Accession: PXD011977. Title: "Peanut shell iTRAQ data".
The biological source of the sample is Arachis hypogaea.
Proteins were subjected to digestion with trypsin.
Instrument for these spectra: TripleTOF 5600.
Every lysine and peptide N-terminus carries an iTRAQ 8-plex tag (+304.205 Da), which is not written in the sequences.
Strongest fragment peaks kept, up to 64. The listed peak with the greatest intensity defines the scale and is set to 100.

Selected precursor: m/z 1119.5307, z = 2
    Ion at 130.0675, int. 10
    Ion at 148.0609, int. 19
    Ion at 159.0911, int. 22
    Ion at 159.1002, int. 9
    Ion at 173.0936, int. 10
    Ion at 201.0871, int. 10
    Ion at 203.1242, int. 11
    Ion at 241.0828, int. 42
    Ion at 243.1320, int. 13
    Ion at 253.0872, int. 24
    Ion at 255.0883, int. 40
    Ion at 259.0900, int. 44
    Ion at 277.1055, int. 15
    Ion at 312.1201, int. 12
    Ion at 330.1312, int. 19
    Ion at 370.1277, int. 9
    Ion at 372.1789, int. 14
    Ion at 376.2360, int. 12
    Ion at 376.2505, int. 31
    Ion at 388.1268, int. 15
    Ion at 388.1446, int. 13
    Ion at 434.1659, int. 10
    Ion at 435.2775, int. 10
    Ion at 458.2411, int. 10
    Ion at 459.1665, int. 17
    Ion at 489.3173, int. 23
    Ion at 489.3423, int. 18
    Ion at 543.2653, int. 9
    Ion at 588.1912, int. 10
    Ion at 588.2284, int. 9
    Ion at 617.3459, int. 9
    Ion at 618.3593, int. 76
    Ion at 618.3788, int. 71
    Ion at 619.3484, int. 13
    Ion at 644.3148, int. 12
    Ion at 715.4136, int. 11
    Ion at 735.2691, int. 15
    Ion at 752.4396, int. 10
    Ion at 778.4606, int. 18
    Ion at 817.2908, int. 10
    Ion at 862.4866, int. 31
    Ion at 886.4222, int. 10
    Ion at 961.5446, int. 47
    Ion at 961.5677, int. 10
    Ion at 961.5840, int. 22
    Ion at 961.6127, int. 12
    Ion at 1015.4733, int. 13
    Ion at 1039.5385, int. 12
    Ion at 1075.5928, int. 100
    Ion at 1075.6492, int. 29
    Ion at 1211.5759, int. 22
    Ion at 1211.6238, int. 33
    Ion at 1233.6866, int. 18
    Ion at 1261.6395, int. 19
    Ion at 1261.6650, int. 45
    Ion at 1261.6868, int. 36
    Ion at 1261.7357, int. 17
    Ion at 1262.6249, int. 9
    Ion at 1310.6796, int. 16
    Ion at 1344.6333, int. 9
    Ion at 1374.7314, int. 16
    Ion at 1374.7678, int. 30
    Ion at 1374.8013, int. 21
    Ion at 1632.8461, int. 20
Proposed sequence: ALEPFVNWLEEAEEEE
Estimated confidence: 0.99
PTMs: only the fixed ones
Chemical formula: C94[13C]7H148N21[15N]O35
Error: -9.6 ppm
Share of listed intensity explained: 38%
Observed mass: 2237.047 Da
What each peak is:
- y1, 148.06
- imm W, 159.09
- y2-H2O, 259.09
- y2, 277.11
- EEA-H2O internal, 312.12
- EEA internal, 330.13
- LEE internal, 372.18
- b1, 376.25
- PFVN internal, 458.24
- b2, 489.34
- b3, 618.38
- y6, 735.27
- b5, 862.49
- b6, 961.57
- b7, 1075.59
- b8, 1261.69
- b9, 1374.77
- b11, 1632.85